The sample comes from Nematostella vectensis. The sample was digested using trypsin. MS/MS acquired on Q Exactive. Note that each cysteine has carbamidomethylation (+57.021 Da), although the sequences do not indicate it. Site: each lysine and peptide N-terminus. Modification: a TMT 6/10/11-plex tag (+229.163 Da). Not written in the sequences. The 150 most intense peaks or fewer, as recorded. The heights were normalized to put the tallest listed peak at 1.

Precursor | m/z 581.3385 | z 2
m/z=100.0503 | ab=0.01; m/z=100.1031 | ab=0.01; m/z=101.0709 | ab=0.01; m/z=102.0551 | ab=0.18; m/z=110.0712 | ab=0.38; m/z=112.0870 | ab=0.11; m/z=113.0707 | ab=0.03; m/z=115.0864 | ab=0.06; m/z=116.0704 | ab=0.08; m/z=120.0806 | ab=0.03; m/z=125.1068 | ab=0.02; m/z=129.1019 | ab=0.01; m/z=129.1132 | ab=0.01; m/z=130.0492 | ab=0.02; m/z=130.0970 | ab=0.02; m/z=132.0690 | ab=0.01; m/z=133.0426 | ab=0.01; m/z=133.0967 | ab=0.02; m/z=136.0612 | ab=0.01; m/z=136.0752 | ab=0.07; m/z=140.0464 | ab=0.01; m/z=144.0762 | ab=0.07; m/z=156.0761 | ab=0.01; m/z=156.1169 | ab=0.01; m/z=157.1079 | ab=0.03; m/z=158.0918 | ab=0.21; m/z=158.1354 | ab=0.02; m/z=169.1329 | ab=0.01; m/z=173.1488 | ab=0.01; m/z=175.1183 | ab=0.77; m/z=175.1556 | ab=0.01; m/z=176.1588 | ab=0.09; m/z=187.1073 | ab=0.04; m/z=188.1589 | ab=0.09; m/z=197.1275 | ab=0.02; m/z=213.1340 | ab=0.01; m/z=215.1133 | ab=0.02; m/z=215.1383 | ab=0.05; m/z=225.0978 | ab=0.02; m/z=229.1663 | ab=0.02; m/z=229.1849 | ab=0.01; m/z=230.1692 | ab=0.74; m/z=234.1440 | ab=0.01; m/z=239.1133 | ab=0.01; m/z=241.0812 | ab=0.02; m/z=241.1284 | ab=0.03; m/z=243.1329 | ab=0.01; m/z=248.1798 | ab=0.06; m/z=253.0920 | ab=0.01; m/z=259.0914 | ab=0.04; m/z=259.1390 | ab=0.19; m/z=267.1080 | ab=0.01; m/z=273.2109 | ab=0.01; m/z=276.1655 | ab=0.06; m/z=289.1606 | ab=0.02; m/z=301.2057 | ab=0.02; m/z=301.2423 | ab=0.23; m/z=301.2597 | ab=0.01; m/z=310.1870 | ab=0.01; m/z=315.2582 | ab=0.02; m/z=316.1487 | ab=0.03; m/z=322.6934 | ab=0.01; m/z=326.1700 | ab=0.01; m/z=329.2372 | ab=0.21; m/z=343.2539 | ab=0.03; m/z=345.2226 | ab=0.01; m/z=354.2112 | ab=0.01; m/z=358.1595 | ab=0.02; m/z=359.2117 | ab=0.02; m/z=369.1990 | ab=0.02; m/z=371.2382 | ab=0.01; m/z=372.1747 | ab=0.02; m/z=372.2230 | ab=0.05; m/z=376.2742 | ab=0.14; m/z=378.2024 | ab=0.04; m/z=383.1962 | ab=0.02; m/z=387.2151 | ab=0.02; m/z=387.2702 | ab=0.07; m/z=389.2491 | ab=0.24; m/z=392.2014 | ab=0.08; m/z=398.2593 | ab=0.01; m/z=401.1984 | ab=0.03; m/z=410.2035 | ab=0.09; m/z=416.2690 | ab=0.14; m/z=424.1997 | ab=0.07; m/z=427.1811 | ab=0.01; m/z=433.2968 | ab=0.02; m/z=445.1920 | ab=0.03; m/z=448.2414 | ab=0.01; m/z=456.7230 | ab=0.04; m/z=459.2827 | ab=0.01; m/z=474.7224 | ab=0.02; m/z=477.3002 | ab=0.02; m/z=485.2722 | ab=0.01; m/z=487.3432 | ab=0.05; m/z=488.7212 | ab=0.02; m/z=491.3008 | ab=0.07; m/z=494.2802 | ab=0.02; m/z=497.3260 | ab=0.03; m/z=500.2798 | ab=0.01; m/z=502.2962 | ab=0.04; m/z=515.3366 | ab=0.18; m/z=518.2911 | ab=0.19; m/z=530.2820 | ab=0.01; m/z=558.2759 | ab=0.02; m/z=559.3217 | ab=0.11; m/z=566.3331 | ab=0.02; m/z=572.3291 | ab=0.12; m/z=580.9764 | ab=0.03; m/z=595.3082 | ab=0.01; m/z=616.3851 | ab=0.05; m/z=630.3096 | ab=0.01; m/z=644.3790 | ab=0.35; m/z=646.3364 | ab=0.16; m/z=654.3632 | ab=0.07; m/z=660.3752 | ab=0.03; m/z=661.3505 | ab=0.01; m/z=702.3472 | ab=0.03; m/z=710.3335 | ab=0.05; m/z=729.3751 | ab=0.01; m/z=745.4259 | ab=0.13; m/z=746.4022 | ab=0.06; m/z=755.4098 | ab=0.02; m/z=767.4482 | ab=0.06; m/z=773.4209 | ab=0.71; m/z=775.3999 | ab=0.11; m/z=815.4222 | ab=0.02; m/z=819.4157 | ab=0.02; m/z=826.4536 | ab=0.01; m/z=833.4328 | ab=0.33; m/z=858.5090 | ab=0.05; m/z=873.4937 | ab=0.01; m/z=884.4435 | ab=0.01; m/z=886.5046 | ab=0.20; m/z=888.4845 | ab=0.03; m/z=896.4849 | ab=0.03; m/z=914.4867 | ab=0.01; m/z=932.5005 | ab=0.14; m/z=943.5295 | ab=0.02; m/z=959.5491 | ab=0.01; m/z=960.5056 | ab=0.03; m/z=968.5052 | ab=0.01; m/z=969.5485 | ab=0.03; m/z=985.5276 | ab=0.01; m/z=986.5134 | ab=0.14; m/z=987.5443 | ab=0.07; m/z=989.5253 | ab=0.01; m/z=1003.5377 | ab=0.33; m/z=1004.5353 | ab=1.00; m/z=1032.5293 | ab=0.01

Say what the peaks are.
175.1183 y1+ | 230.1692 tag ion | 773.4209 b5+ | 644.3790 b4+ | 833.4328 y7+ | 389.2491 y3+ | 301.2423 a1+ | 329.2372 b1+ | 158.0918 y1-NH3+ | 886.5046 b6+ | 259.1390 y2-NH3+ | 518.2911 y4+ | 515.3366 b3+ | 102.0551 immonium E | 416.2690 b2+ | 745.4259 a5+ | 572.3291 precursor-H2O++ | 112.0870 immonium R-NH3 | 987.5443 b7+ | 276.1655 y2+ | 746.4022 y6+ | 616.3851 a4+ | 215.1383 int. LT | 487.3432 a3+ | 372.2230 y3-NH3+ | 858.5090 a6+ | 259.0914 int. EE | 187.1073 int. SV | 445.1920 int. SVEE | 497.3260 b3-H2O+ | 316.1487 int. SVE | 157.1079 y1-H2O+ | 969.5485 b7-H2O+ | 815.4222 y7-H2O+ | 241.0812 int. EE-H2O | 755.4098 b5-H2O+ | 372.1747 int. EEL | 197.1275 int. LT-H2O | 358.1595 int. VEE | 398.2593 b2-H2O+ | 500.2798 y4-H2O+ | 729.3751 y6-NH3+ | 129.1132 immonium R | 630.3096 y5-NH3+ | 371.2382 y3-H2O+ | 243.1329 int. EL

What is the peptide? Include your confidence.
VSVEELTR - 99%